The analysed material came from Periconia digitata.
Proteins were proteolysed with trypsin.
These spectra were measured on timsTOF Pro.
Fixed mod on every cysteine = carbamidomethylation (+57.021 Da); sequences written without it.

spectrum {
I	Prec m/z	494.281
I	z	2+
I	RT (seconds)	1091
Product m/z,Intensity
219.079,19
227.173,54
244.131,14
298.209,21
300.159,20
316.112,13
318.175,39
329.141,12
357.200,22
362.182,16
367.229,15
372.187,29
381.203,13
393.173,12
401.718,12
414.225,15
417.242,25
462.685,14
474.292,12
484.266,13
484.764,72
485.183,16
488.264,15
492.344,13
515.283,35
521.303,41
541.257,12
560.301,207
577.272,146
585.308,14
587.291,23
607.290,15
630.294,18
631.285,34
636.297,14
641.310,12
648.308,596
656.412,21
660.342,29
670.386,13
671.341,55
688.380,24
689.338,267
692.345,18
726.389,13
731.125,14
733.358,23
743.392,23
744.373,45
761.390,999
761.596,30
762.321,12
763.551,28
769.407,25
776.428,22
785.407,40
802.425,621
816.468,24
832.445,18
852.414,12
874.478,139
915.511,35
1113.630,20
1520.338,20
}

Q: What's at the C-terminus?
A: Lysine, written K.

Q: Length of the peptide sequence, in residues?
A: Its length is 9 residues.

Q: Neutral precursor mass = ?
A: Mass (neutral) 986.547 Da, computed as (m/z − 1.00728) × 2.

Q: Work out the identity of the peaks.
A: 318.175 (y3 +NGK), 417.242 (y4 +V), 577.272 (y5 +C), 648.308 (y6 +A), 761.390 (y7 +I), 381.203 (y7++), 874.478 (y8 +I), 227.173 (b2 +II), 670.386 (b6), 631.285 (y6-NH3), 298.209 (internal IIA)

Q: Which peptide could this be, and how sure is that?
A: IIIACVNGK
Confidence in the match: high, 99%

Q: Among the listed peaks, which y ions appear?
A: y3, y4, y5, y6, y7 and y8.